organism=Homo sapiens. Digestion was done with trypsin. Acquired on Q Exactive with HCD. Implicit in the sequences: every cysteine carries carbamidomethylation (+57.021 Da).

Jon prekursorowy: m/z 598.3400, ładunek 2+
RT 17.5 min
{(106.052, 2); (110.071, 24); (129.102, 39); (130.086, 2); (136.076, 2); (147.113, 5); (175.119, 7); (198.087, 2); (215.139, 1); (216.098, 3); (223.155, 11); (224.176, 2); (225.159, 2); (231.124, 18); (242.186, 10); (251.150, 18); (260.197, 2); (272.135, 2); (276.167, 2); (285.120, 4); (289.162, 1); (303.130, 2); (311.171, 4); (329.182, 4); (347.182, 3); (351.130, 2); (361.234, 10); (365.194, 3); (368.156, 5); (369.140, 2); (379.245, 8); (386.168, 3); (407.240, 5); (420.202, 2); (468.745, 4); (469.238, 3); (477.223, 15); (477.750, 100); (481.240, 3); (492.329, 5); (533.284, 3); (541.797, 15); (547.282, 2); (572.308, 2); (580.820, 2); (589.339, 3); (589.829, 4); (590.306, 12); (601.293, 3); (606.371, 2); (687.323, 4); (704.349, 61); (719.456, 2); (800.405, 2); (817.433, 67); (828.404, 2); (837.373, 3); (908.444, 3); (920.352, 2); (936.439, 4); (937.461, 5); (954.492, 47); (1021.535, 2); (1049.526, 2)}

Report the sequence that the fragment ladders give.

At charge 2+, a precursor m/z of 598.3400 gives a neutral mass of 1194.665 Da.

y ladder, starting at 19.018 for water plus a proton, read from the C-terminus:
y1 175.119: +156.101 = R
y2 289.162: +114.043 = N
y3 420.202: +131.040 = M
y4 477.223: +57.021 = G
y5 590.306: +113.083 = L/I
y6 704.349: +114.043 = N
y7 817.433: +113.084 = L/I
y8 954.492: +137.059 = H
Step from the last y ion to MH+: 241.18 = a gap (could be K + L/I, in either order)

b ladder (N-terminus first), start = proton (1.007):
b2 242.186: +241.179 = a gap (could be K + L/I, in either order)
b3 379.245: +137.059 = H
b4 492.329: +113.084 = L/I
b5 606.371: +114.042 = N
b6 719.456: +113.085 = L/I

From these steps alone: (241.179 Da)HLNLGMNR. Any L could be I.

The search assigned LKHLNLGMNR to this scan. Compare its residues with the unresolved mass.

241.179 Da is LK, whose residues add up to 241.179.
The peptide's calculated mass is 1194.666 Da.

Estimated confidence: 99%
Peak labels:
* 110.071 = immonium H
* 175.119 = y1
* 223.155 = internal-HL-CO
* 224.176 = b2-H2O
* 225.159 = b2-NH3
* 242.186 = b2
* 251.150 = internal-HL
* 272.135 = y2-NH3
* 289.162 = y2
* 361.234 = b3-H2O
* 365.194 = internal-HLN
* 379.245 = b3
* 420.202 = y3
* 469.238 = y8-NH3^2
* 477.223 = y4
* 477.750 = y8^2
* 492.329 = b4
* 533.284 = y9-NH3^2
* 541.797 = y9^2
* 589.339 = parent-H2O^2
* 589.829 = parent-NH3^2
* 590.306 = y5
* 606.371 = b5
* 687.323 = y6-NH3
* 704.349 = y6
* 719.456 = b6
* 800.405 = y7-NH3
* 817.433 = y7
* 937.461 = y8-NH3
* 954.492 = y8